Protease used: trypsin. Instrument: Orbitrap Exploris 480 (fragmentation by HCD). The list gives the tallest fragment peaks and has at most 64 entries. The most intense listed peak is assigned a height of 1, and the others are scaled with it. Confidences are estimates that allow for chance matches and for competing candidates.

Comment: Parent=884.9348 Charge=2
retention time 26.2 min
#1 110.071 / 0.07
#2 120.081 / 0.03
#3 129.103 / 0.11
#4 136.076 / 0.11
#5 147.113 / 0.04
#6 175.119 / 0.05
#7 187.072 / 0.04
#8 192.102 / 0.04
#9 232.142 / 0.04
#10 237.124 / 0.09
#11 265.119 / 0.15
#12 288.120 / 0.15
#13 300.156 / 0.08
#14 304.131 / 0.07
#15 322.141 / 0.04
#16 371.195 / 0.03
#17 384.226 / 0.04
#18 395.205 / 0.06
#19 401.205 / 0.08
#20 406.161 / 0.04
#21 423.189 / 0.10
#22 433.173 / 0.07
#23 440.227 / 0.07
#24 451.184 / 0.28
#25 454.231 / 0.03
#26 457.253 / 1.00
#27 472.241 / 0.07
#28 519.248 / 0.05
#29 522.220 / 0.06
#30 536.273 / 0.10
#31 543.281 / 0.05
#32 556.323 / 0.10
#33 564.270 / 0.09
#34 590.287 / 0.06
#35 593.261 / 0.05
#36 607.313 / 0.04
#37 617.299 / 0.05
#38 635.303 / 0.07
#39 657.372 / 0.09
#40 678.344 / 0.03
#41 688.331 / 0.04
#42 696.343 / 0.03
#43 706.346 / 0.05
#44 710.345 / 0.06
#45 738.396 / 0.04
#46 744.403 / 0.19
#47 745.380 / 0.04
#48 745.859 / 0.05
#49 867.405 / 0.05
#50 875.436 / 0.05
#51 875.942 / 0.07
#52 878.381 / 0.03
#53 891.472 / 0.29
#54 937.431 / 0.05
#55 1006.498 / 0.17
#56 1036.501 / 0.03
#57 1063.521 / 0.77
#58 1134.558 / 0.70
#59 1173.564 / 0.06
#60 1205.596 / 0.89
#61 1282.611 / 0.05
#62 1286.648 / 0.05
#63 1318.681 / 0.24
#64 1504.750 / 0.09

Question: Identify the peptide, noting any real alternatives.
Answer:
1) YTGEIAAGDFSTVPQGR | almost certain

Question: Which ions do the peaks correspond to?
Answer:
immonium F	120.081
immonium Y	136.076
y1	175.119
internal-GE	187.072
y2	232.142
a2	237.124
b2	265.119
internal-TGE	288.120
internal-GEI	300.156
b3-18	304.131
b3	322.141
internal-GEIA	371.195
internal-TGEI	401.205
a4	423.189
b4-18	433.173
y4-17	440.227
b4	451.184
y4	457.253
a5	536.273
y5	556.323
b5	564.270
a6	607.313
b6-18	617.299
b6	635.303
y6	657.372
a7	678.344
b7-18	688.331
b7	706.346
y7	744.403
y8	891.472
y9	1006.498
y10	1063.521
y11	1134.558
y12	1205.596
y13	1318.681
y15	1504.750